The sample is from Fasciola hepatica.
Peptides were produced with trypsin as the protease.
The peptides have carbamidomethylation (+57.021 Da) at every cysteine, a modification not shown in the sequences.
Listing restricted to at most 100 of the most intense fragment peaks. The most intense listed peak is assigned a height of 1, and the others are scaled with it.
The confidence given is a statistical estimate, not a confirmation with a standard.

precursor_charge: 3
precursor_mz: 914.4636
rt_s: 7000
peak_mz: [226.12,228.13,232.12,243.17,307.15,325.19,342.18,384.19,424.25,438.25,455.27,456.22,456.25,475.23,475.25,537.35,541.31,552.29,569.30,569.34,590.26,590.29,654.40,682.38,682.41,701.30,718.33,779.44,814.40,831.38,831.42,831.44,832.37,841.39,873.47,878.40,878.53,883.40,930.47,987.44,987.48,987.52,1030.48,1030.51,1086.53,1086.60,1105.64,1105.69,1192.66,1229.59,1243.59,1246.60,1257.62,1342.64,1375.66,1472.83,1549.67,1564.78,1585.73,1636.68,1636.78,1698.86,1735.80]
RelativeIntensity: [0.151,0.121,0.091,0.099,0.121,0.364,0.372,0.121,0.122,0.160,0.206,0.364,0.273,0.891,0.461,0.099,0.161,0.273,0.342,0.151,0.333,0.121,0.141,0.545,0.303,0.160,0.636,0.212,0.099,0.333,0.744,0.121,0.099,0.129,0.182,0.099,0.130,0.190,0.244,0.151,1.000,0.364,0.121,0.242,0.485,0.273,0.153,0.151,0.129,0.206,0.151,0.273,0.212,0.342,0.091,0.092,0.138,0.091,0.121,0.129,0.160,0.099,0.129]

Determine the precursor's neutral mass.
From (m/z − 1.00728) × 3 we get 2740.369 Da.

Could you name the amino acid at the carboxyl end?
Lysine, K.

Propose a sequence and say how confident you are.
INPMILPQVVSSSECVGVIQDPACK
ID confidence: near certain

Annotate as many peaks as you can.
mz,ion
987.48,y9
475.23,y4
831.42,y7
718.33,y6
342.18,internal PMI
325.19,b3
456.22,b4
590.26,y5
1246.60,y11
456.25,internal VIQD
552.29,b5-NH3
930.47,y8
779.44,b7
1257.62,y23^2
701.30,y6-NH3
1105.64,b10
1192.66,b11
1735.80,y16
424.25,internal PQVV
228.13,b2
307.15,y2
1030.48,y19^2
1375.66,y12

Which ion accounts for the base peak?
m/z: 987.48 | Ion: y9 | Description: the last 9 residues (GVIQDPACK), charge 1+

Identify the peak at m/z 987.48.
Identity of m/z 987.48: y9 - the last 9 residues (GVIQDPACK), charge 1+.

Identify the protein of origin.
glycerol kinase (D915_007889, A0A4E0R224), residues 220 to 244.